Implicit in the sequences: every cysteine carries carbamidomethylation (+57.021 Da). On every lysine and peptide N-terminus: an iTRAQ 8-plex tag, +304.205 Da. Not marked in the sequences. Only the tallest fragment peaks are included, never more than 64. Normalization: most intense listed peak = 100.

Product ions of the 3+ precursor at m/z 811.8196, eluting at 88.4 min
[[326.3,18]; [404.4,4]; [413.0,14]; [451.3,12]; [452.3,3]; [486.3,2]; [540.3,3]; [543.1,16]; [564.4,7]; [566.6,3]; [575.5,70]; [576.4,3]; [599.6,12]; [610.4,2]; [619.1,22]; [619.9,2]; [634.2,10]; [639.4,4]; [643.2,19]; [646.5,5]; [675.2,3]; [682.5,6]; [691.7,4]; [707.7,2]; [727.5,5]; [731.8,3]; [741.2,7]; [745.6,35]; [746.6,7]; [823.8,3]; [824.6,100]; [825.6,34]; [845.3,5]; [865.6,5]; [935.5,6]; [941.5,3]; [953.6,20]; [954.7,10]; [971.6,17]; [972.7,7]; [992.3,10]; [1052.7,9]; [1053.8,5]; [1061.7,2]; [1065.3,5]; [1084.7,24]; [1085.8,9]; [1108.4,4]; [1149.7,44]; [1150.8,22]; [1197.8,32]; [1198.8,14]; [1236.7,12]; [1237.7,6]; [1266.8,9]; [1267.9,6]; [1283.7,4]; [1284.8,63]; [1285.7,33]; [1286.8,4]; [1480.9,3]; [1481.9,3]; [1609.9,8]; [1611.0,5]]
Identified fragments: 451.3 -> y1+ +K, 564.4 -> y2+ +L, 824.6 -> y4+ +PY, 413.0 -> y4++, 953.6 -> y5+ +E, 1052.7 -> y6+ +V, 1149.7 -> y7+ +P, 575.5 -> y7++, 1236.7 -> y8+ +S, 619.1 -> y8++, 404.4 -> b1+ +V, 646.5 -> b3+ +LE, 745.6 -> b4+ +V, 971.6 -> b6+ +PE, 1084.7 -> b7+ +L, 543.1 -> b7++, 1197.8 -> b8+ +L, 599.6 -> b8++, 1284.8 -> b9+ +S, 643.2 -> b9++, 1480.9 -> b11+ +PV, 741.2 -> b11++, 1609.9 -> b12+ +E, 992.3 -> b15++ +PYL, 1266.8 -> b9-H2O+, 634.2 -> b9-H2O++, 682.5 -> b10-H2O++, 452.3 -> y1+ M+1, 746.6 -> b4+ M+1, 825.6 -> y4+ M+1, 954.7 -> y5+ M+1, 972.7 -> b6+ M+1, 1053.8 -> y6+ M+1, 1085.8 -> b7+ M+1, 1150.8 -> y7+ M+1, 1198.8 -> b8+ M+1, 1237.7 -> y8+ M+1, 1267.9 -> b9-H2O+ M+1, 1285.7 -> b9+ M+1, 1481.9 -> b11+ M+1, 1611.0 -> b12+ M+1
Rank 1: VLEVPELLSPVEPYLK
Reliability: confident, 99%
Modifications: only the fixed ones | Formula: C101[13C]14H189N23[15N]2O31 | Matched intensity: 89% | Bonds covered: 12 of 15 | Protein match: DNA mismatch repair protein (Msh3, A0ABK0LER1) | Neutral mass: 2432.437 Da

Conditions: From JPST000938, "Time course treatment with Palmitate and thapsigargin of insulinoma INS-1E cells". Species: Rattus rattus. Experimental condition: material: INS-1E insulinoma cells; strain: INS-1E. The enzyme used for digestion was trypsin. The fragmentation method was CID, and the measurements were made on LTQ Orbitrap Velos. MS2 resolution: low (0.5 m/z tolerance).